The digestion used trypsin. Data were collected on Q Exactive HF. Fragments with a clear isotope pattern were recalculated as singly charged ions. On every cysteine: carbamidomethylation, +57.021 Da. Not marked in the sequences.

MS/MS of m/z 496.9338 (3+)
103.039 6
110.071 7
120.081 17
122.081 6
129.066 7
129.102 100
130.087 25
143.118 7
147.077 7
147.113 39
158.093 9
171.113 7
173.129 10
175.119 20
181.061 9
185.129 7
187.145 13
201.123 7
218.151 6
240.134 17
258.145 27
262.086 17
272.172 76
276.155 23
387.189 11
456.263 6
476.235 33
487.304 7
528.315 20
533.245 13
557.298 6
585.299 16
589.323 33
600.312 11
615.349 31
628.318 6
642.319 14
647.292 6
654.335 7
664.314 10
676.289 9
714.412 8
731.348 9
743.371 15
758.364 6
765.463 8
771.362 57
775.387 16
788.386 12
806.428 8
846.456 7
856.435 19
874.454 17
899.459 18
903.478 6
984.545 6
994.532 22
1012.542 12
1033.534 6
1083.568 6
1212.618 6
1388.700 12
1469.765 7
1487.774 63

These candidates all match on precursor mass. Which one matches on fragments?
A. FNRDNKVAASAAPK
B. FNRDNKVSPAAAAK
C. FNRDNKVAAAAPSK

(B)
b and y ions with a match: 7 for A, 9 for B and 7 for C.

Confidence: confident
Fragment ions:
imm(F): 120.081
y1-18: 129.102
y1-17: 130.087
y1: 147.113
y2-17: 201.123
y2: 218.151
int(PAA): 240.134
y6: 528.315
b4: 533.245
y7: 615.349
b5: 647.292
y8: 714.412
b6-17: 758.364
b6: 775.387
b7-18: 856.435
b7: 874.454
Another precursor seems to contribute: VAREEGEKLAEEK, 3+, precursor 496.59. Ions: b2 171.113, y2 276.155, y4 476.235, b5 585.299, y5 589.323, b6 642.319, b7 771.362, y7 846.456, b8 899.459, y8 903.478, b9 1012.542, b11 1212.618, y12 1388.700